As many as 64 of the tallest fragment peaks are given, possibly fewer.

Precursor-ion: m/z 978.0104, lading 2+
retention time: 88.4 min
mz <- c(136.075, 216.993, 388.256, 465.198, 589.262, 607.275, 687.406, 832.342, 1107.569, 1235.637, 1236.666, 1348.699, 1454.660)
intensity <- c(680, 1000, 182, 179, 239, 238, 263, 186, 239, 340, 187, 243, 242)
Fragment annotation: 388.26 = y4, 687.41 = y7 +ADL, 1107.57 = y10 +QYE, 465.20 = b4, 607.28 = b6 +AA, 589.26 = b6-H2O, 136.08 = immonium Y
Assignment: ATYEAALKQYEADLAAVK
Estimated probability: 90%
Modifications: none | Molecular formula: C88H139N21O29 | Explained intensity: 48% | Backbone bonds with an ion: 5 of 17 | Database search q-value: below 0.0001

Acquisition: Biological source: Streptococcus mutans serotype C. The sample: material: cytoplasmic membrane; medium: Terleckyj defined medium; genotype: srtA deletion. Protease used: trypsin. The experiment used Q Exactive HF as its mass spectrometer.